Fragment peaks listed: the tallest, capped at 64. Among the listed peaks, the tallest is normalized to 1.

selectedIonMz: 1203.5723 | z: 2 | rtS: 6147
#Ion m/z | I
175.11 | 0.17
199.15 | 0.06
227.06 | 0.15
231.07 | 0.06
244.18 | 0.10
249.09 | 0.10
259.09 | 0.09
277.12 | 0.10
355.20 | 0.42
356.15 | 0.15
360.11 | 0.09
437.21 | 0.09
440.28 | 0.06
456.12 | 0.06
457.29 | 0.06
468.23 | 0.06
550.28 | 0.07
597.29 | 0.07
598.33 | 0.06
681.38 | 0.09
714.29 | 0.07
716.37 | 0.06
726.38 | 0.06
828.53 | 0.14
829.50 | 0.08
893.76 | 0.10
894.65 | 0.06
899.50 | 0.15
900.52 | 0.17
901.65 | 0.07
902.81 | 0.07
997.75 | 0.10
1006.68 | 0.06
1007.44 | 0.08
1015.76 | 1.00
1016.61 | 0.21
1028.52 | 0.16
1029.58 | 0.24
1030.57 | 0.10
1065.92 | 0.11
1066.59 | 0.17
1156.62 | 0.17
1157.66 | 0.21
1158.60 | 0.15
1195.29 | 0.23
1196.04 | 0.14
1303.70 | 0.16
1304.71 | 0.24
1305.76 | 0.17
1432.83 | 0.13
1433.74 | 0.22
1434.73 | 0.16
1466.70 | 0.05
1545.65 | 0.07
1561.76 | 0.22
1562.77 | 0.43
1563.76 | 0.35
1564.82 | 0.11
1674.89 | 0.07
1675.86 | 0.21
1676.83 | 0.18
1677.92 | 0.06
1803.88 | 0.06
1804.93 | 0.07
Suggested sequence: EFTPEQIEEFKEAFMLFDR
Assignment confidence: almost certain, 99%
Bonds covered: 13 of 18
Source protein: Myosin light chain 3 (MYL3, P08590)
Taxon: Homo sapiens
Neutral mass: 2405.130 Da
Termini: one end was not made by the enzyme
Residues the ladder does not order: E1-F2, T3-Q6, F17-D18
Peaks accounted for: y1 = 175.11, a2 = 249.09, b2-18 = 259.09, b2 = 277.12, b3-18 = 360.11, y3 = 437.21, y4 = 550.28, y5 = 681.38, b6-18 = 714.29, y6 = 828.53, y6 iso1 = 829.50, y7 = 899.50, y8 = 1028.52, y9 = 1156.62, y10 = 1303.70, y11 = 1432.83, y12 = 1561.76, y13 = 1674.89

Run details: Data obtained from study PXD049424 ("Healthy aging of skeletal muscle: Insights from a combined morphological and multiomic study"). Taxon: Homo sapiens. Experimental condition: material: skeletal muscle biopsy; clinical group: healthy (no neuromuscular disorder); extract: whole tissue protein lysate, tryptic digest. The digestion used trypsin. Fragmentation was carried out by HCD, with Orbitrap Fusion Lumos as the instrument. MS2 resolution: low (0.5 m/z tolerance).